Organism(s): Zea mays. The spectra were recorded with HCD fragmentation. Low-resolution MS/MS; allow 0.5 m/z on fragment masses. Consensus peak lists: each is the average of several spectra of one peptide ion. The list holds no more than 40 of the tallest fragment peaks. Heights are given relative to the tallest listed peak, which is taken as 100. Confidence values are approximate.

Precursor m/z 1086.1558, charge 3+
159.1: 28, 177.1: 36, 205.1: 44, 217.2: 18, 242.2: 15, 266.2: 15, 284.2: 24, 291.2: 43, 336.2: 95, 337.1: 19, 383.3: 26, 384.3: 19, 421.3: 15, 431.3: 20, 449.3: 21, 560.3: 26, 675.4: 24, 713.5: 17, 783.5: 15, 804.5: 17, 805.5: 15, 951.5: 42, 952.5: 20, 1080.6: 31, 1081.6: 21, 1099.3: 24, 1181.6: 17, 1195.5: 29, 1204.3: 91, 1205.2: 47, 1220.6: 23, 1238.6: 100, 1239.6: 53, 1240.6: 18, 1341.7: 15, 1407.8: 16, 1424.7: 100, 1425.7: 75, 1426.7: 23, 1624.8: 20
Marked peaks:
* 1238.6 = y10
* 1424.7 = y11
* 336.2 = b3
* 1204.3 = y22++
* 1425.7 = y11 13C
* 1239.6 = y10 13C
* 205.1 = b2
* 951.5 = y7
* 177.1 = a2
* 159.1 = immonium W
* 560.3 = y4
* 284.2 = y2
* 675.4 = y5
* 1099.3 = y20++
* 1220.6 = y10-H2O
* 449.3 = b4
* 431.3 = y3
* 952.5 = y7 13C
* 1624.8 = y13
* 804.5 = y6
* 1181.6 = y9
* 421.3 = a4
* 266.2 = y2-H2O
Proposed peptide: GFMIQTGDPLGDGTGGQSIWGTEFEDEFHK (prob. 99%)
Modified residues: none | Chemical formula: C144H206N36O49S | Calculated mass: 3255.4455 Da | Share of listed intensity explained: 71% | Bonds covered: 15 of 29 | Order not shown by the fragments: G1-F2, Q5-D8, P9-L10, G11-Q17, S18-I19, T22-E23, H29-K30